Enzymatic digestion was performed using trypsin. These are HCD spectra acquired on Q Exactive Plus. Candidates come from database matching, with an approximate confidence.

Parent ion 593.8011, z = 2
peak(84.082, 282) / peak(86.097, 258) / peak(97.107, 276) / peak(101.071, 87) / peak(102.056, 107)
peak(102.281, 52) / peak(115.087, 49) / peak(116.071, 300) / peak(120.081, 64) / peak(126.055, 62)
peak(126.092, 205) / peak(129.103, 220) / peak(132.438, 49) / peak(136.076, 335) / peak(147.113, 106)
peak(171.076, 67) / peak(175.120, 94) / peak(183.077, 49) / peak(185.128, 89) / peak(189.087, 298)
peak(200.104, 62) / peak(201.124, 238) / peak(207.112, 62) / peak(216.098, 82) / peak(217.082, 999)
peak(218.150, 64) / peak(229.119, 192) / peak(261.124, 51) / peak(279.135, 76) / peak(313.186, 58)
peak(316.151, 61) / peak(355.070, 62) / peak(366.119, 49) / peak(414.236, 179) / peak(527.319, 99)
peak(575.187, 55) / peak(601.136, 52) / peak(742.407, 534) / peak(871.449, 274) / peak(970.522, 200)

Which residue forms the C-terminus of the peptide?
The residue is arginine (R).

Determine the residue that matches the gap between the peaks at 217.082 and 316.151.
Measured gap 99.069 versus residue mass 99.068: a match to valine (V).

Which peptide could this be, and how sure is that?
SEVESQITQR[Label:13C(6)15N(4)]
How sure: near certain, 99%

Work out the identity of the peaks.
immonium L/I = 86.10, immonium Q = 101.07, immonium E = 102.06, y1 = 185.13, a2 = 189.09, EV-CO internal = 201.12, SQ internal = 216.10, b2 = 217.08, EV internal = 229.12, y2 = 313.19, b3 = 316.15, y3 = 414.24, y4 = 527.32, y6 = 742.41, y7 = 871.45, y8 = 970.52

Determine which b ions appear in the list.
b2 and b3.

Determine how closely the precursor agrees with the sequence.
A theoretical m/z of 593.8005 puts the error at +1.0 ppm.